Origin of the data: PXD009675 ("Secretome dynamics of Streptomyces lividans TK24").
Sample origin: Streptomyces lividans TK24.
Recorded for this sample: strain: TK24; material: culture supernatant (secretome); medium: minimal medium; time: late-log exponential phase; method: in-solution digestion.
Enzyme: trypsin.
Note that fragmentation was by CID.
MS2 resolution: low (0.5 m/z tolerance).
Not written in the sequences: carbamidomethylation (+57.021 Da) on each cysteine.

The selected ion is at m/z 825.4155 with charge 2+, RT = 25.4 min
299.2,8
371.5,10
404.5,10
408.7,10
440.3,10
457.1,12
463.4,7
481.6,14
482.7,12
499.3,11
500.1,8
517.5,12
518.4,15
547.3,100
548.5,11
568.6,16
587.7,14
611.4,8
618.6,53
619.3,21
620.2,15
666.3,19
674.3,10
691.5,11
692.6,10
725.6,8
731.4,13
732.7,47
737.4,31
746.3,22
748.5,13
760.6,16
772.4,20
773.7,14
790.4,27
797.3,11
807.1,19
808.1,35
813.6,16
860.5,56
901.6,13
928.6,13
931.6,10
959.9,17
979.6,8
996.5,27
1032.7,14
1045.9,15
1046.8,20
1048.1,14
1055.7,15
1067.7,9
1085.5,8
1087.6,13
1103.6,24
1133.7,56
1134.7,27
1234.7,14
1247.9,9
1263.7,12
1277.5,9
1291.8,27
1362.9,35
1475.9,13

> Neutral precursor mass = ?
1648.816 Da, the result of (m/z minus 1.00728) times 2.

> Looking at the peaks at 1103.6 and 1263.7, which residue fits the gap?
The residue mass of cysteine (C) with carbamidomethylation is 160.0, which matches the gap of 160.1.

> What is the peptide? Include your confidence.
TADAGTSSVELACVLR
Probability: 99%
Alternative assignments: none close

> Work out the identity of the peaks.
b6-H2O (499.3), b6 (517.5), y4 (547.3), y4 iso1 (548.5), y5 (618.6), b8 (691.5), y6 (731.4), b9-H2O (772.4), b9 (790.4), y7 (860.5), b10-H2O (901.6), y8 (959.9), b11 (1032.7), y9 (1046.8), b12-H2O (1085.5), b12 (1103.6), y10 (1133.7), y10 iso1 (1134.7), y11 (1234.7), b13 (1263.7), y12 (1291.8), y13 (1362.9), b15 (1475.9)

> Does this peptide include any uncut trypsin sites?
Missed sites: 0.

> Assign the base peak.
That's y4 at m/z 547.3, in other words the last 4 residues (CVLR), charge 1+.